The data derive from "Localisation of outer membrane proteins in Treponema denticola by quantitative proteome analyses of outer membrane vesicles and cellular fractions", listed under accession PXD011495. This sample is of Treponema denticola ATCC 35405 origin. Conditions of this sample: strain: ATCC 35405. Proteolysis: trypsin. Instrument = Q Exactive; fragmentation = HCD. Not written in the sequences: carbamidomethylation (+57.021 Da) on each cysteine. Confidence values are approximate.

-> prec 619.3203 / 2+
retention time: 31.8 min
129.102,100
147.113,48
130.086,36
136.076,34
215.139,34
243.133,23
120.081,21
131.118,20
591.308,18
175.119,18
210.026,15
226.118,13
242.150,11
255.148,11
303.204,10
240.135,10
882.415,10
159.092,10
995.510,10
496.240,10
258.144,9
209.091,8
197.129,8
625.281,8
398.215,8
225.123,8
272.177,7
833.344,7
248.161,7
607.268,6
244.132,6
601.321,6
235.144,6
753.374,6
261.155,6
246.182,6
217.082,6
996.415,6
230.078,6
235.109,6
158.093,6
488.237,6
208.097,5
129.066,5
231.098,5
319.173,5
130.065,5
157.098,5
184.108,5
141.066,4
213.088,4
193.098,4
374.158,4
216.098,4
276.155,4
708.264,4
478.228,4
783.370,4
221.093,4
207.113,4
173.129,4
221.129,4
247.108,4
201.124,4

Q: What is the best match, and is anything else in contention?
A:
  IELEKEGYEK, secure, 99%

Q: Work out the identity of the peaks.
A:
- 147.113: y1
- 276.155: y2
- 496.240: y4
- 625.281: y5
- 753.374: y6
- 882.415: y7
- 995.510: y8
- 243.133: b2
- 129.102: y1-H2O
- 130.086: y1-NH3
- 258.144: y2-H2O
- 478.228: y4-H2O
- 607.268: y5-H2O
- 225.123: b2-H2O
- 215.139: a2
- 136.076: Imm-Y